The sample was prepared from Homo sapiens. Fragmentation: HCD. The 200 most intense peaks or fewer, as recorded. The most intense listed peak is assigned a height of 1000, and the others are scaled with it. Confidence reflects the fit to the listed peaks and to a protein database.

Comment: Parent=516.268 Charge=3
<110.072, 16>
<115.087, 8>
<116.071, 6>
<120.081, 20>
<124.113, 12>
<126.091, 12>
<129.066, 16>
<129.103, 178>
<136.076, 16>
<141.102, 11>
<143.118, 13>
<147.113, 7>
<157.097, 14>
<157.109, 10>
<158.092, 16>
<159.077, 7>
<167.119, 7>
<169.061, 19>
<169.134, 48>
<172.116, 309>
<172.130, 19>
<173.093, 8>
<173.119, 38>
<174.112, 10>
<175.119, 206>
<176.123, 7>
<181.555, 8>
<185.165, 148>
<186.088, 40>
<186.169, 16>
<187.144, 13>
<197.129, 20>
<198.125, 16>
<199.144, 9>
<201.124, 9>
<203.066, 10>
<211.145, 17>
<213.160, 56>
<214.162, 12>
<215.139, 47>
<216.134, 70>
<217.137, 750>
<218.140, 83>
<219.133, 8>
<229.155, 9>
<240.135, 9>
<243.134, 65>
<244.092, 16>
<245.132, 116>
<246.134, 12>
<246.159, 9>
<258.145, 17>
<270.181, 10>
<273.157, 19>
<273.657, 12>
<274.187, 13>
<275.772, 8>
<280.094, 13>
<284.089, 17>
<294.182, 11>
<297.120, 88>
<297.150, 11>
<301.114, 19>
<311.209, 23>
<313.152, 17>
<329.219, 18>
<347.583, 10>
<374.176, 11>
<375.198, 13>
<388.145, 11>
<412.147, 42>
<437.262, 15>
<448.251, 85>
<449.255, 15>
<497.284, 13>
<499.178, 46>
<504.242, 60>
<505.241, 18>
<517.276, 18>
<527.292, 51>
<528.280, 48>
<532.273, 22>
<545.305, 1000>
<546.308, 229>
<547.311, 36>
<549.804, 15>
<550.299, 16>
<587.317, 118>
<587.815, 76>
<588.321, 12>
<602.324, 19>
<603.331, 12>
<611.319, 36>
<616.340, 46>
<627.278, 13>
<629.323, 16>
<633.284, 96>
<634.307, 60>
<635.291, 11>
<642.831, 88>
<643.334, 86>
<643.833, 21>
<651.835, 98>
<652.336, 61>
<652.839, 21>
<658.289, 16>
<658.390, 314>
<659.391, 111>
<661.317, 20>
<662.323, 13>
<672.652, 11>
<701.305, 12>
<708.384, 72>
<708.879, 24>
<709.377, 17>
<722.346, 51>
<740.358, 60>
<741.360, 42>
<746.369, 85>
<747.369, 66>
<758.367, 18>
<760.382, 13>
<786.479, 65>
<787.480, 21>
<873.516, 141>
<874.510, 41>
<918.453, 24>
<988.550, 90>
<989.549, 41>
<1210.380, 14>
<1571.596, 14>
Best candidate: MLEGQDSKLPSSVR (almost certain, 99%)
Monoisotopic mass: 1545.7821 Da
Species: Homo sapiens
Residues whose order the peaks leave open: G4-Q5
Explained peaks:
m/z 545.305: y5
m/z 217.137: a2
m/z 658.390: y6
m/z 546.308: y5 isotope
m/z 175.119: y1
m/z 873.516: y8
m/z 587.317: y11++
m/z 245.132: b2
m/z 659.391: y6 isotope
m/z 651.835: y12++
m/z 988.550: y9
m/z 642.831: y12-H2O++
m/z 643.334: y12-H2O++ isotope
m/z 448.251: y4
m/z 218.140: a2 isotope
m/z 587.815: y11++ isotope
m/z 708.384: y13++
m/z 216.134: int(SK)
m/z 243.134: int(LE)
m/z 786.479: y7
m/z 652.336: y12++ isotope
m/z 527.292: y5-H2O
m/z 528.280: y5-NH3
m/z 215.139: int(LE-CO)
m/z 989.549: y9 isotope
m/z 186.088: int(GQ)
m/z 547.311: y5 2nd isotope
m/z 708.879: y13++ isotope
m/z 311.209: int(SKL-H2O)
m/z 643.833: y12-H2O++ 2nd isotope
m/z 787.480: y7 isotope
m/z 652.839: y12++ 2nd isotope
m/z 301.114: int(GQD)
m/z 273.157: y5++
m/z 329.219: int(SKL)
m/z 709.377: y13++ 2nd isotope
m/z 211.145: int(LP)
m/z 158.092: y1-NH3
m/z 550.299: y10-NH3++
m/z 198.125: int(SK-H2O)
m/z 244.092: int(QD)
m/z 449.255: y4 isotope
m/z 549.804: y10-H2O++
m/z 437.262: y8++
m/z 274.187: y2
m/z 273.657: y5++ isotope
m/z 588.321: y11++ 2nd isotope
m/z 246.134: b2 isotope
m/z 388.145: int(GQDS)
m/z 374.176: b3
m/z 157.109: y1-H2O
m/z 203.066: int(DS)
m/z 176.123: y1 isotope